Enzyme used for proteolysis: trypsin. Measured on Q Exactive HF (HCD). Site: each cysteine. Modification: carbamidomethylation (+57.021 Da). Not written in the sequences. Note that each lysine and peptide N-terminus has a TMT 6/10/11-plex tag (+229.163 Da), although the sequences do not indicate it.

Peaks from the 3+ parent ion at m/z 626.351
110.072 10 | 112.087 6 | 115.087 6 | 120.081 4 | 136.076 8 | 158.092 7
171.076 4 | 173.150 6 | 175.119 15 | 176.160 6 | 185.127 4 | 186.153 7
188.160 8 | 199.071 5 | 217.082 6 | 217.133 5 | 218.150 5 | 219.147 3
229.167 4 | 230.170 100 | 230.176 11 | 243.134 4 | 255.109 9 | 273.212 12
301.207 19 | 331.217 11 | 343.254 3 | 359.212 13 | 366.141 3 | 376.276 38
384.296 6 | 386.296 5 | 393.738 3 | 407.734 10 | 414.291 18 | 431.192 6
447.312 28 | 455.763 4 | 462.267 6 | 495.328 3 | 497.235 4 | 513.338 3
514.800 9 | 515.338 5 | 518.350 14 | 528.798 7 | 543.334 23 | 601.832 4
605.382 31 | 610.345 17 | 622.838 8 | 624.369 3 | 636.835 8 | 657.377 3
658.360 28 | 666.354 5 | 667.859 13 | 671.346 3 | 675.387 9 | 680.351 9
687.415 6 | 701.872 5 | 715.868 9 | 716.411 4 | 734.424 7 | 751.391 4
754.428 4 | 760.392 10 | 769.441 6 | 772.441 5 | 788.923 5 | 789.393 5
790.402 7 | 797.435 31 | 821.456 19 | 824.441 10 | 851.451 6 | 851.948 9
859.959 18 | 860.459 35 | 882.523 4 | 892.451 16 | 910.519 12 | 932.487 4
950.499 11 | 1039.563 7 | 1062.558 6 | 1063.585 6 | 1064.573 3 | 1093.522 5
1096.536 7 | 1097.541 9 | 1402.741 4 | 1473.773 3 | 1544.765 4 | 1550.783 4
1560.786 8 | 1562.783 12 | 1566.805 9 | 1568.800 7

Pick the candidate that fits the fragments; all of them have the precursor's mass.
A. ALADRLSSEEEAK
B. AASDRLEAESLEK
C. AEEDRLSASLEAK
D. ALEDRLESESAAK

It's D: ALEDRLESESAAK.

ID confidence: secure
Fragment matches: imm. R-NH3 at 112.087; int(ES-H2O) at 199.071; int(ES) at 217.082; cleaved tag at 230.170; int(LE) at 243.134; a_1 at 273.212; b_1 at 301.207; y_1 at 376.276; a_2 at 386.296; b_5^2 at 407.734; b_2 at 414.291; y_2 at 447.312; b_6-NH3^2 at 455.763; a_3 at 515.338; y_3 at 518.350; b_7^2 at 528.798; b_3 at 543.334; y_9-NH3^2 at 601.832; y_4 at 605.382; y_9^2 at 610.345; b_9^2 at 636.835; b_4 at 658.360; y_10^2 at 667.859; b_10-H2O^2 at 671.346; b_10^2 at 680.351; b_11^2 at 715.868; y_5-H2O at 716.411; y_5 at 734.424; b_12^2 at 751.391; y_12^2 at 788.923; b_5-NH3 at 797.435; y_6 at 821.456; b_6-NH3 at 910.519; y_7-H2O at 932.487; y_7 at 950.499; b_7-NH3 at 1039.563; y_8 at 1063.585